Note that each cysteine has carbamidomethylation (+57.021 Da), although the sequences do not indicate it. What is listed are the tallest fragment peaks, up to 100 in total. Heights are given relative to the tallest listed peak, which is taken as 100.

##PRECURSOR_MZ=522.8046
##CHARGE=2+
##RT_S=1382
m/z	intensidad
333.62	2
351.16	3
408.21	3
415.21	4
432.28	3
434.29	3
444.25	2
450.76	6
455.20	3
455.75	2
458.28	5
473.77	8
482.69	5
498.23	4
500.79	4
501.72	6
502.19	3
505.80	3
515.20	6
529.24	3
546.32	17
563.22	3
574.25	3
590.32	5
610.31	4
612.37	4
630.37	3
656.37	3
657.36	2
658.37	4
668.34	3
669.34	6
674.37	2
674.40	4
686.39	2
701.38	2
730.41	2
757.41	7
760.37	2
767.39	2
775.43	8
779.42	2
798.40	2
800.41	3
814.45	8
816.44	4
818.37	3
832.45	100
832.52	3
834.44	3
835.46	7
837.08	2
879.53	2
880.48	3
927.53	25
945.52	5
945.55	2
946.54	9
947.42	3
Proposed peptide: VLGTQNATLK - almost certain, 99%
Mods: none; Chemical formula: C45H81N13O15; Precursor error: -2.7 ppm; Matched intensity: 54%; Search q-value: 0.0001; Protein match: Multifunctional fusion protein (fabZ, A0A1M5SPV4); Protein positions: 169-178; Protein's organism: Flavobacterium johnsoniae; Order not shown by the fragments: A7-K10
Assigned peaks: 408.21 y(8)-NH3++; 432.28 y(4); 546.32 y(5); 656.37 y(6)-H2O; 657.36 y(6)-NH3; 674.40 y(6); 757.41 y(7)-H2O; 767.39 b(8)-H2O; 775.43 y(7); 814.45 y(8)-H2O; 832.45 y(8); 880.48 b(9)-H2O; 927.53 y(9)-H2O; 945.55 y(9)

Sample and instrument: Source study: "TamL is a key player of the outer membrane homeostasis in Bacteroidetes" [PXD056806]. Sampled organism(s): Flavobacterium johnsoniae. The sample: medium: CYE medium. Peptides were produced with trypsin as the protease. Spectra from timsTOF Pro.